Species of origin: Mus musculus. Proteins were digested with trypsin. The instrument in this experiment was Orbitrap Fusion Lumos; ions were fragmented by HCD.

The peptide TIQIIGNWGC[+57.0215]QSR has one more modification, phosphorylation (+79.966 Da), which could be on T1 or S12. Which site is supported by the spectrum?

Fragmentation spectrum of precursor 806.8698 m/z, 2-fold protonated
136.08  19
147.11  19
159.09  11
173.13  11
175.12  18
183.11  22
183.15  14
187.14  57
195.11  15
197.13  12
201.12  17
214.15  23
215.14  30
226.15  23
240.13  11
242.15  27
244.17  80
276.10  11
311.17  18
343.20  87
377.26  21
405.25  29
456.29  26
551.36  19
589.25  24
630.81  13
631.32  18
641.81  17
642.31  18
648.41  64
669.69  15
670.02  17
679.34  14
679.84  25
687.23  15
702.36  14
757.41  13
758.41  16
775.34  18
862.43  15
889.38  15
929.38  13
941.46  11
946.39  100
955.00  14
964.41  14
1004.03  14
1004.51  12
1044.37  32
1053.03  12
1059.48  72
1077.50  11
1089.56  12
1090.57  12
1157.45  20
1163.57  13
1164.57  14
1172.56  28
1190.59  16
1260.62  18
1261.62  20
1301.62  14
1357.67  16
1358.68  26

So it is S12: TIQIIGNWGC[+57.0215]QS[+79.9663]R. Supporting ion data: b2 at 215.14, b3 at 343.20 and y8 at 1044.37. Fit: S12, not T1.

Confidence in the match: 99%
Peaks accounted for: y1 +R at 175.12 | y5 at 687.23 | y8 +GNW at 1044.37 | y9 +I at 1157.45 | b2 +TI at 215.14 | b3 +Q at 343.20 | b4 +I at 456.29 | y5-98 at 589.25 | y6-98 at 775.34 | y7-98 at 889.38 | y8-98 at 946.39 | y9-98 at 1059.48 | y10-98 at 1172.56 | b2-18 at 197.13 | b5-18 at 551.36 | a2 at 187.14 | immonium W at 159.09